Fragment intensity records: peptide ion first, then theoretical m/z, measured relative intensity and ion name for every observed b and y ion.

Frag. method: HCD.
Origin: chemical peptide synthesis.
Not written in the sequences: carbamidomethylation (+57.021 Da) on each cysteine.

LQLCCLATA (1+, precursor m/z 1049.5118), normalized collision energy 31
191.103 1 y2 / 242.150 100 b2 / 355.234 48 b3 / 515.265 23 b4 / 535.254 3 y5 /
675.295 19 b5 / 695.285 3 y6 / 788.379 8 b6 / 859.416 3 b7

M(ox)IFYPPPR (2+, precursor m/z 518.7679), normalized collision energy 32
175.119 4 y1 / 233.642 10 y4^2 / 261.127 35 b2 / 272.172 3 y2 / 315.174 1 y5^2 /
369.224 13 y3 / 388.708 6 y6^2 / 408.195 44 b3 / 466.277 100 y4 / 571.258 1 b4 /
629.341 45 y5 / 776.409 94 y6 / 889.493 5 y7

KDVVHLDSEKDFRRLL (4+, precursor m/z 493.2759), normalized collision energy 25
132.102 6 y1 / 244.129 1 b2 / 245.186 1 y2 / 290.166 7 b5^2 / 343.198 1 b3 /
346.708 3 b6^2 / 352.732 100 y5^2 / 404.222 2 b7^2 / 442.266 2 b4 / 464.593 7 y11^3 /
474.293 2 y7^2 / 510.279 3 y12^3 / 512.259 1 b9^2 / 538.814 1 y8^2 / 543.302 1 y13^3 /
576.325 6 y14^3 / 579.325 4 b5 / 582.330 5 y9^2 / 614.667 27 y15^3 / 633.820 47 b11^2 /
639.844 11 y10^2 / 696.386 10 y11^2 / 764.915 1 y12^2

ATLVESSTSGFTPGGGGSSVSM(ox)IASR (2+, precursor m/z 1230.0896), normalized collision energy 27
175.119 4 y1 / 262.151 11 y2 / 286.176 6 b3 / 333.188 14 y3 / 385.245 7 b4 /
446.272 6 y4 / 514.287 5 b5 / 593.308 3 y5 / 601.319 5 b6 / 639.809 1 y14^2 /
680.340 16 y6 / 688.351 3 b7 / 690.333 2 y15^2 / 779.408 2 y7 / 789.399 3 b8 /
866.440 4 y8 / 876.431 2 b9 / 886.418 1 y19^2 / 933.452 3 b10 / 953.472 3 y9 /
973.450 2 y21^2 / 1010.494 5 y10 / 1037.971 2 y22^2 / 1067.515 5 y11 / 1080.521 7 b11 /
1087.505 1 y23^2 / 1124.536 5 y12 / 1181.558 19 y13 / 1181.568 19 b12 / 1278.611 100 y14 /
1278.621 100 b13 / 1335.643 2 b14 / 1379.658 30 y15 / 1392.664 1 b15 / 1526.727 5 y16 /
1583.748 13 y17 / 1593.739 1 b18 / 1670.780 8 y18 / 1771.828 5 y19 / 1858.860 3 y20 /
1945.892 3 y21

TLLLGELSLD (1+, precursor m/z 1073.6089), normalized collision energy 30
215.139 71 b2 / 247.129 9 y2 / 328.223 100 b3 / 334.161 8 y3 / 441.307 24 b4 /
447.245 6 y4 / 498.329 19 b5 / 576.288 1 y5 / 627.371 45 b6 / 633.309 2 y6 /
740.455 10 b7 / 746.393 5 y7 / 827.487 6 b8 / 859.477 2 y8

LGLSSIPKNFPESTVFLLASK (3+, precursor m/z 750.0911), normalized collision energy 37
147.113 39 y1 / 171.113 85 b2 / 234.145 95 y2 / 284.197 38 b3 / 305.182 97 y3 /
371.229 17 b4 / 418.266 80 y4 / 458.261 20 b5 / 531.350 50 y5 / 571.345 6 b6 /
596.335 21 y11^2 / 669.869 7 y12^2 / 678.419 100 y6 / 777.487 27 y7 / 790.938 11 y14^2 /
839.464 44 y15^2 / 878.535 21 y8 / 910.536 11 b9 / 965.567 38 y9 / 1057.604 22 b10 /
1094.609 21 y10 / 1191.662 84 y11 / 1338.730 23 y12 / 1452.773 18 y13 / 1677.921 12 y15

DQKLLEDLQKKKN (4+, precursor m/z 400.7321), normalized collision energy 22
133.061 8 y1 / 243.140 1 b4^2 / 244.093 10 b2 / 253.501 1 y6^3 / 261.156 2 y2 /
291.843 2 y7^3 / 299.682 3 b5^2 / 334.857 4 y8^3 / 364.203 3 b6^2 / 372.188 7 b3 /
372.552 8 y9^3 / 379.748 15 y6^2 / 389.251 1 y3 / 410.247 7 y10^3 / 421.716 1 b7^2 /
437.261 45 y7^2 / 452.945 52 y11^3 / 485.272 28 b4 / 489.956 29 b12^3 / 495.631 6 y12^3 /
501.783 100 y8^2 / 517.346 2 y4 / 558.325 28 y9^2 / 598.356 5 b5 / 614.867 7 y10^2